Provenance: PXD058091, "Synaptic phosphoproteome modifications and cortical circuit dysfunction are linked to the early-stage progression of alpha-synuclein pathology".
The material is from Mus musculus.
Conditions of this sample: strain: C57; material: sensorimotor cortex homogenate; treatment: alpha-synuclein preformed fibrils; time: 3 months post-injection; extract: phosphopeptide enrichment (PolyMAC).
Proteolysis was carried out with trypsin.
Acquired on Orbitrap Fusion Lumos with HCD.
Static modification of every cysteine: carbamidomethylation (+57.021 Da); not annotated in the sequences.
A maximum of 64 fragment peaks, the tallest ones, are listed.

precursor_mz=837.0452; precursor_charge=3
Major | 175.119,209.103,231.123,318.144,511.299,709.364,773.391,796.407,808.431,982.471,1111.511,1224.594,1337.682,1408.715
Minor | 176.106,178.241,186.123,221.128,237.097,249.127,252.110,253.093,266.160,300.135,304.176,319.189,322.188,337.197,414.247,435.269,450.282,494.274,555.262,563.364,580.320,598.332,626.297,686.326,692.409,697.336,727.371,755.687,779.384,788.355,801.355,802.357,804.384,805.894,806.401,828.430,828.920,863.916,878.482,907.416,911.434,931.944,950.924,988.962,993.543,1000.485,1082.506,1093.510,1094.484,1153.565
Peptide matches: {"FTSVNHDAKEECGKVES[Phospho]PPAAR": "99%"}
Mods: phosphorylation on S17 | Precursor error: +1.3 ppm | Bonds covered: 8 of 21 | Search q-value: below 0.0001 | Source protein: E3 ubiquitin-protein ligase Praja-1 (Pja1, O55176) | Residues: 121-142 | Order not shown by the fragments: F1-T2, S3-H6, A8-K9, E10-K14, V15-S17, P19-A21
Assignments: 511.30 y5, 1111.51 b10-18, 709.36 y7-98, 982.47 b9-18, 808.43 y8-98, 175.12 y1, 318.14 b3-18, 221.13 a2, 804.38 precursor-98^3+, 580.32 y6-98, 806.40 y15-98^2+ M+1, 988.96 y18-98^2+, 802.36 b14^2+, 801.36 b7, 249.13 b2, 993.54 y10-98, 494.27 y5-17, 414.25 y4, 950.92 b17-98^2+, 1000.49 b9, 931.94 y17-98^2+, 186.12 internal GK, 805.89 y15-98^2+, 252.11 internal NH, 686.33 b6, 907.42 b16-18^2+, 1153.57 y11-98, 253.09 internal HD